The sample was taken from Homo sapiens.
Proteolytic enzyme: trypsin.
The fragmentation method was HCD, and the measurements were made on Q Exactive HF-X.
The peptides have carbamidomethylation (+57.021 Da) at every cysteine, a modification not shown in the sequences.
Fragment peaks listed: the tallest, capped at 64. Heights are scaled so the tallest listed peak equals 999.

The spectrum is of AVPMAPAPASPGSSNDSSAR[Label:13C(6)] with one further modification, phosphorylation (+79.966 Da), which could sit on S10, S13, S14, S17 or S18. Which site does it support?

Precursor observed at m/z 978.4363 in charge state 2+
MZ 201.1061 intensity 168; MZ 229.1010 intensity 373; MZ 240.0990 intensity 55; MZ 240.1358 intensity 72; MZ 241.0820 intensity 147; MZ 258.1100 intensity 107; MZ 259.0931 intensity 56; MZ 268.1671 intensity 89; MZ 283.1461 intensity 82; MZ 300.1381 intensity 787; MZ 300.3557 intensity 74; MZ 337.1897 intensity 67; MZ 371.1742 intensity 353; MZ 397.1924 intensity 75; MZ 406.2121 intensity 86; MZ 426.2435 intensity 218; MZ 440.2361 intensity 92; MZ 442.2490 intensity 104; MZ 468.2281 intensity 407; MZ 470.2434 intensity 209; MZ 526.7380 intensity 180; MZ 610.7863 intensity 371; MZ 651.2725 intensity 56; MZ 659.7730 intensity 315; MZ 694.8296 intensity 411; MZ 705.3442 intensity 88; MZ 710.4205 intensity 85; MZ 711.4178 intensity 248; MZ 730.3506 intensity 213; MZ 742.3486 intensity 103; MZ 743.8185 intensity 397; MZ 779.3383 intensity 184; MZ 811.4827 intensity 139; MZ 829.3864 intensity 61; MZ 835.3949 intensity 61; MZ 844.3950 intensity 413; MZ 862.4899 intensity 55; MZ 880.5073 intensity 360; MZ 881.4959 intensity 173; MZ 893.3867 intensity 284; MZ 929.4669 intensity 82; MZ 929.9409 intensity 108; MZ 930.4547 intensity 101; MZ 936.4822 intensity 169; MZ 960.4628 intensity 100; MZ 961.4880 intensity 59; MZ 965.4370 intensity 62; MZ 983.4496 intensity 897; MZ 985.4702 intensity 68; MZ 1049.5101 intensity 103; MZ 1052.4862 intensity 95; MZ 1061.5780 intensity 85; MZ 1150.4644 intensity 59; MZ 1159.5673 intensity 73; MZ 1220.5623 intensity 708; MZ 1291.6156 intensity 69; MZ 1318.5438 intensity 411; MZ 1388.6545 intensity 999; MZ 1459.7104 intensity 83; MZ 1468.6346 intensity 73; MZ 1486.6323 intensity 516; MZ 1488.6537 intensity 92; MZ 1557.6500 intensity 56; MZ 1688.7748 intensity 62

With the modification on S10 there is a fit to y8+ at 829.3864 and y10+ at 983.4496; with it on S13 there is not. The evidence from y7+ at 742.3486, y8+ at 829.3864 and y10+ at 983.4496 fits S10 and not S14. y4+ at 426.2435, y7+ at 742.3486 and y10+ at 983.4496 will fit S10 but will not fit S17. The modification resides on S10; written in full, AVPMAPAPAS[Phospho]PGSSNDSSAR[Label:13C(6)].

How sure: near certain, 99%
Ions assigned: y4+ (426.2435), y7+ (742.3486), y8+ (829.3864), y10+ (983.4496), y11+ (1150.4644), y13+ (1318.5438), y13++ (659.7730), y15+ (1486.6323), y15++ (743.8185), y16+ (1557.6500), y16++ (779.3383), y18++ (893.3867), b3+ (268.1671), b5+ (470.2434), y10-H2O+ (965.4370), y11-H3PO4+ (1052.4862), y11-H3PO4++ (526.7380), y13-H3PO4+ (1220.5623), y13-H3PO4++ (610.7863), y14-H3PO4+ (1291.6156), y15-H3PO4+ (1388.6545), y15-H2O+ (1468.6346), y15-H3PO4++ (694.8296), y16-H3PO4+ (1459.7104), y16-H3PO4++ (730.3506), y18-H3PO4++ (844.3950), a5+ (442.2490), internal PM-CO (201.1061), internal PM (229.1010), internal APA (240.1358), internal PMA (300.1381), internal APAP (337.1897), internal MAPA (371.1742), internal PMAP (397.1924), internal PMAPA (468.2281)